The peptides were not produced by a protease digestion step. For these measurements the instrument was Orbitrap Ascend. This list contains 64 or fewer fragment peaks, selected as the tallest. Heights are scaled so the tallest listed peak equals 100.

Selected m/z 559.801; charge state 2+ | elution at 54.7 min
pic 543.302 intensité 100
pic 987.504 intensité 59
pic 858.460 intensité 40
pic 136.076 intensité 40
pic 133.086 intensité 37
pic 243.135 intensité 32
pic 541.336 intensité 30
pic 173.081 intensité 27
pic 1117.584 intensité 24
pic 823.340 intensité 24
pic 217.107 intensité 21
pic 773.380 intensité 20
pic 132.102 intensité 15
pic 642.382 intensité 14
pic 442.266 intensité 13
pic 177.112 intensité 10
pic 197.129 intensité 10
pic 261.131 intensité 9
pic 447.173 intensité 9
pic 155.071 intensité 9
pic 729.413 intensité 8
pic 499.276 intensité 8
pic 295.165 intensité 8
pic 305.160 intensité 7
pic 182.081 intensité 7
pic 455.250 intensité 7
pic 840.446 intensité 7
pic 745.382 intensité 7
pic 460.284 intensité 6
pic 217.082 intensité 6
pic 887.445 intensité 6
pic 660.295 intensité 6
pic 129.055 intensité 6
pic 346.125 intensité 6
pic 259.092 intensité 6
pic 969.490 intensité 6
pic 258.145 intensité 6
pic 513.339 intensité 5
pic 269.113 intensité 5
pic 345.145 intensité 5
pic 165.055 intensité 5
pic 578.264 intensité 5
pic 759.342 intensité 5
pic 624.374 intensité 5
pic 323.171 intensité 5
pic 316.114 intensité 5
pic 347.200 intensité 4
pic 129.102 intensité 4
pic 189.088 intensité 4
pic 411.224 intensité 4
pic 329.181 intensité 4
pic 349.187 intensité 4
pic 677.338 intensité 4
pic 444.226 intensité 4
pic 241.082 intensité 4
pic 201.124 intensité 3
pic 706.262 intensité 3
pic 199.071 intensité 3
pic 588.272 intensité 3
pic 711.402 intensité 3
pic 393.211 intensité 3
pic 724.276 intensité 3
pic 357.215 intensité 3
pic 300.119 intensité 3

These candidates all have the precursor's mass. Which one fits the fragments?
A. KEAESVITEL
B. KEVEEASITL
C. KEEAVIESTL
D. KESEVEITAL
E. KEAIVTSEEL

KEAIVTSEEL, labeled E. Number of matched b and y ions: 5 for A, 5 for B, 3 for C, 3 for D and 11 for E.

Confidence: very strong
Marked peaks: 132.102 y1, 578.264 y5, 677.338 y6, 258.145 b2, 329.181 b3, 442.266 b4, 541.336 b5, 642.382 b6, 729.413 b7, 858.460 b8, 987.504 b9, 243.135 y2-H2O, 624.374 b6-H2O, 711.402 b7-H2O, 840.446 b8-H2O, 969.490 b9-H2O, 513.339 a5, 346.125 int(SEE), 447.173 int(TSEE)